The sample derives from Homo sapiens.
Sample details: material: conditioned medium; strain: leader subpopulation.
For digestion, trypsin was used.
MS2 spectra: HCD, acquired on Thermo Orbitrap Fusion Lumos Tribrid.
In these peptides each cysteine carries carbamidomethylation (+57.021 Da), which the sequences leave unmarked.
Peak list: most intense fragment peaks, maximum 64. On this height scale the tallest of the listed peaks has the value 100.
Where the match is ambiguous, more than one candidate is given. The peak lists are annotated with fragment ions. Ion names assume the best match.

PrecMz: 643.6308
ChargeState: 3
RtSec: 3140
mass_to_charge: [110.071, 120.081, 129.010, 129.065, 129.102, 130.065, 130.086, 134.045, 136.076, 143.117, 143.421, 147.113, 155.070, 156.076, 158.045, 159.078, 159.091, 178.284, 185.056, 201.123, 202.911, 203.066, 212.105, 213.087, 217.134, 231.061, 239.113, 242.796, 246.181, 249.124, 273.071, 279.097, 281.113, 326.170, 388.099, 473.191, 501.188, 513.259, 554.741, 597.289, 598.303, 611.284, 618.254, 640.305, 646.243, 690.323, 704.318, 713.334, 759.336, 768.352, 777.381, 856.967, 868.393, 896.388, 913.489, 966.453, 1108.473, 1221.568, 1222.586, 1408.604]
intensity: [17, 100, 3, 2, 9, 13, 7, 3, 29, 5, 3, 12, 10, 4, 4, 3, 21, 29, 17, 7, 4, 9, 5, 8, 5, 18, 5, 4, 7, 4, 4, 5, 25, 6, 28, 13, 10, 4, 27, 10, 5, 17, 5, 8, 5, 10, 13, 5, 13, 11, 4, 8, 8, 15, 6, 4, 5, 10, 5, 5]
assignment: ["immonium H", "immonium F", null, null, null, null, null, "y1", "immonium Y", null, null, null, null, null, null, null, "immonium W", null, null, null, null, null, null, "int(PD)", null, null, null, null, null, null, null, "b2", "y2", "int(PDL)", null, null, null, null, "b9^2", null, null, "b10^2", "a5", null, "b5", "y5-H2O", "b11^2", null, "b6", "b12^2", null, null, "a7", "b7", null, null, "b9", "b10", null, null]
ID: YDTEHLHPDLWQIFD (99%)
Elemental formula: C90H121N21O27
Theoretical neutral mass: 1927.8741 Da
Share of listed intensity explained: 54%
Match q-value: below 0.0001
Organism: Homo sapiens
Measured neutral mass: 1927.871 Da
Cleavage: one end was not made by the enzyme
Residues the ladder does not order: Y1-D2, T3-H5, P8-D9